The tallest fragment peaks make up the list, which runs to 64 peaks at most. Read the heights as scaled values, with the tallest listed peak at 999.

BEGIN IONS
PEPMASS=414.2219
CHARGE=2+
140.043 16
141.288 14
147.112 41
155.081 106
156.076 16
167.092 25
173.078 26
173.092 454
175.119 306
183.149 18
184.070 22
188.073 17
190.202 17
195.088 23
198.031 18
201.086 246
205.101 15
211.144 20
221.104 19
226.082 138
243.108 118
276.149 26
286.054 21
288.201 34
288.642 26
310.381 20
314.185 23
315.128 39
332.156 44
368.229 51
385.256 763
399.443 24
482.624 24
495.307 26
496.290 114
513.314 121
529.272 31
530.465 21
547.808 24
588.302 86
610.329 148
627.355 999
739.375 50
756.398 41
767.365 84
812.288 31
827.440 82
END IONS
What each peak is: 175.119 [y1]; 288.201 [y2]; 385.256 [y3]; 513.314 [y4]; 627.355 [y5]; 314.185 [y5 2+]; 756.398 [y6]; 201.086 [b2]; 315.128 [b3]; 368.229 [y3-NH3]; 495.307 [y4-H2O]; 496.290 [y4-NH3]; 610.329 [y5-NH3]; 739.375 [y6-NH3]; 173.092 [a2]; 827.440 [precursor]; 183.149 [int(PI-CO)]; 211.144 [int(PI)]; 243.108 [int(NQ)]
Potential peptides:
1) AENQPIR | 99%
Modified residues: none | Formula: C34H58N12O12 | Calculated monoisotopic mass: 826.4297 Da | Mass error: -0.6 ppm | Bonds covered: 6 of 6 | Protein match: Leucine-rich PPR motif-containing protein, mitochondrial (LRPPRC, P42704) | Location: 673-679 | Precursor neutral mass: 826.429 Da | Residues the ladder does not order: none

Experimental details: Material from Homo sapiens was analysed. HCT116 cells, doxorubicin 1 µM and biotin 50 µM for 24 h, RIPA lysis, streptavidin bead enrichment of biotinylated proteins, on-bead trypsin digestion, label-free LC-MS/MS on Q Exactive (HCD). Sample details: strain: HCT116; material: cells; treatment: doxorubicin and biotin; dose: doxorubicin 1 µM; biotin 50 µM; time: 24 h; medium: McCoy's 5A with dialyzed FBS; extract: streptavidin enrichment of biotinylated proteins. For digestion, trypsin was used. MS/MS acquired on Q Exactive. Fragment peaks have been charge-reduced to 1+ wherever their charge could be determined.